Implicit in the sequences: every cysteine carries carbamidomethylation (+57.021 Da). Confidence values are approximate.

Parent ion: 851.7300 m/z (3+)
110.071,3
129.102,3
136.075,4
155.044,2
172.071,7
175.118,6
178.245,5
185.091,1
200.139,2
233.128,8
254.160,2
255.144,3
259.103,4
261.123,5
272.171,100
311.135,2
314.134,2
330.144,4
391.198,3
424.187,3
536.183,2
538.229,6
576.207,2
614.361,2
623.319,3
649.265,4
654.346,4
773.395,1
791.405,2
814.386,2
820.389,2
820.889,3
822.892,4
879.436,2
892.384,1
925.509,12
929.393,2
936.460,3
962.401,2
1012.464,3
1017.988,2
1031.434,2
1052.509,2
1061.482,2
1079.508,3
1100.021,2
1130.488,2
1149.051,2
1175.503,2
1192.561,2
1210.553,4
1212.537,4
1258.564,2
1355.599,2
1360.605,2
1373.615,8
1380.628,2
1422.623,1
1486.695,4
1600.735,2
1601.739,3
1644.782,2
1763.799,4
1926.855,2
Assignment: GNSPYYNIYMSNSHPVDVKDPR
Confidence in the match: 90%
Competing matches: nothing close
Modified residues: none; Precursor error: -2.8 ppm; Bonds covered: 10 of 21; Neutral mass: 2552.168 Da; Residues the ladder does not order: G1-N2, P4-Y5, Y9-H14, P15-D17, V18-D20
Assignments: 110.071: Imm-H; 136.075: Imm-Y; 155.044: b2-NH3; 172.071: b2; 175.118: y1; 185.091: internal SP; 233.128: internal PY-CO; 254.160: y2-H2O; 255.144: y2-NH3; 259.103: b3; 261.123: internal PY; 272.171: y2; 391.198: internal YNI; 424.187: internal PYY; 538.229: internal PYYN; 614.361: y5; 623.319: y11-H2O 2+; 654.346: internal PVDVKD; 814.386: y14-NH3 2+; 822.892: y14 2+; 879.436: y15 2+; 892.384: b8-NH3; 925.509: y8; 936.460: y16 2+; 1017.988: y17 2+; 1644.782: y14

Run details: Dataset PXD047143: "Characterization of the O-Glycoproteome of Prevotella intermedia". Sample species: Prevotella intermedia ATCC 25611 = DSM 20706. Recorded for this sample: strain: ATCC 25611. Digested with trypsin. MS instrument: Orbitrap Fusion Lumos.